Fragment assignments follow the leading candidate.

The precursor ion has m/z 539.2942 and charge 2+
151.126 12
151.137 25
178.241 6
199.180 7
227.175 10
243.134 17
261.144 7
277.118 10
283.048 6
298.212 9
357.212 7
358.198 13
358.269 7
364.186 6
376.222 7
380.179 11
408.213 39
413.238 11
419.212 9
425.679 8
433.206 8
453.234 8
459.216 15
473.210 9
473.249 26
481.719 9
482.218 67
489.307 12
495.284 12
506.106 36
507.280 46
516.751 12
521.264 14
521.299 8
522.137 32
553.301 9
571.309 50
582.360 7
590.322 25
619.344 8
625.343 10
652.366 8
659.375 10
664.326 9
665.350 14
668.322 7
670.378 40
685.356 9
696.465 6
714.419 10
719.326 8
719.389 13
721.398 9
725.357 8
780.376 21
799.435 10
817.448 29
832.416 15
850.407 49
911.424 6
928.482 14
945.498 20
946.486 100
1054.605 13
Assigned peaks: y2 +EI = 261.144 | y3 +F = 408.213 | y4 +V = 507.280 | y6 +GT = 665.350 | y7 +D = 780.376 | b3 +ALL = 298.212 | b4 +D = 413.238 | b6 +GT = 571.309 | b7 +V = 670.378 | b8 +F = 817.448 | b9 +E = 946.486 | y2-18 = 243.134 | y5-18 = 590.322 | b6-18 = 553.301 | b7-18 = 652.366 | b8-18 = 799.435 | b9-18 = 928.482 | int. LL-28 = 199.180 | int. LL = 227.175 | int. FE = 277.118
Call: ALLDGTVFEI, 99%
Precursor error: -1.4 ppm
Share of listed intensity explained: 44%
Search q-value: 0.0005
Precursor neutral mass: 1076.574 Da

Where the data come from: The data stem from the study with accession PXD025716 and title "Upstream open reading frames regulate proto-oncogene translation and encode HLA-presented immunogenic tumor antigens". The sample material stems from Homo sapiens. HLA class I immunoaffinity purification with pan-HLA antibody W6/32 from CD34-enriched progenitor cells; peptides separated on 25 cm PepMap nano-LC column, 90 min gradient, Orbitrap Fusion Lumos, data-dependent top-speed CID, m/z 400–650. The sample: material: CD34-enriched hematopoietic progenitor cells from mobilized blood; clinical group: benign (no hematological malignancy); extract: HLA class I peptides (W6/32 immunoaffinity); method: nano-LC-MS/MS, Orbitrap Fusion Lumos, CID, positive. Protease digestion: not performed. The data were collected using CID fragmentation.